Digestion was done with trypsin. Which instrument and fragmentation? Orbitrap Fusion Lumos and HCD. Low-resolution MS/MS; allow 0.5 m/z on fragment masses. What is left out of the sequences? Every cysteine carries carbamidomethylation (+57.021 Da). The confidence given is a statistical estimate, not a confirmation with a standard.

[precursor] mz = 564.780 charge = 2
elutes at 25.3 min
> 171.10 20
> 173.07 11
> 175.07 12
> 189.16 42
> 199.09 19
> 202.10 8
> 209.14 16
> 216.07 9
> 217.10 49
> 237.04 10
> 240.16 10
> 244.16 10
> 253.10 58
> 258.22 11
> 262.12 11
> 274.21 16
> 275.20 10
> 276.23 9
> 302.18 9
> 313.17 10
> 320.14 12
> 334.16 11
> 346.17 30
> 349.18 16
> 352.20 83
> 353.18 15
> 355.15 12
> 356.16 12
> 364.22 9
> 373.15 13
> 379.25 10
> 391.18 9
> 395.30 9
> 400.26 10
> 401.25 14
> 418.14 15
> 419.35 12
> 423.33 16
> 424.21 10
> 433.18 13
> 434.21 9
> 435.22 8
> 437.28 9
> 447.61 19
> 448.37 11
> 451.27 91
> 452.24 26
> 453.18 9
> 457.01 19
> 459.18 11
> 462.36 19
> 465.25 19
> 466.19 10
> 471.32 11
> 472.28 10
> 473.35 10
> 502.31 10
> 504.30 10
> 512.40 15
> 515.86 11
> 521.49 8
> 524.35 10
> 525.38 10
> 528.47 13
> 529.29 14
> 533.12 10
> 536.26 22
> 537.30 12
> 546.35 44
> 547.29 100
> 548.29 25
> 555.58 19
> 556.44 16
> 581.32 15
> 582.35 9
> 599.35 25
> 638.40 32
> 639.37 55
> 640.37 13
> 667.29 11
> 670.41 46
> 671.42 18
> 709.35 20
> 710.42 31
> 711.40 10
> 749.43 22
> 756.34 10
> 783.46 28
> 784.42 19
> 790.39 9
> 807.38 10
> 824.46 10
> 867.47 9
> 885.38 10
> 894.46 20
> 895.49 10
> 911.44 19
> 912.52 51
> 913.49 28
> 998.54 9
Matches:
- SEELAHLSDK [0.99]
Molecular formula: C47H77N13O19
Calculated monoisotopic mass: 1127.5459 Da
Matched intensity: 24%
Bond coverage: 7 of 9
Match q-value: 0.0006
Observed mass: 1127.545 Da
Residues the ladder does not order: S1-E2, D9-K10
Fragment annotation:
  912.52 y8
  217.10 b2
  670.41 y6
  189.16 a2
  346.17 b3
  913.49 y8 iso1
  783.46 y7
  599.35 y5
  894.46 y8-H2O
  462.36 y4
  199.09 b2-H2O
  671.42 y6 iso1
  349.18 y3
  581.32 y5-H2O
  459.18 b4
  262.12 y2
  667.29 b6
  244.16 y2-H2O
  867.47 b8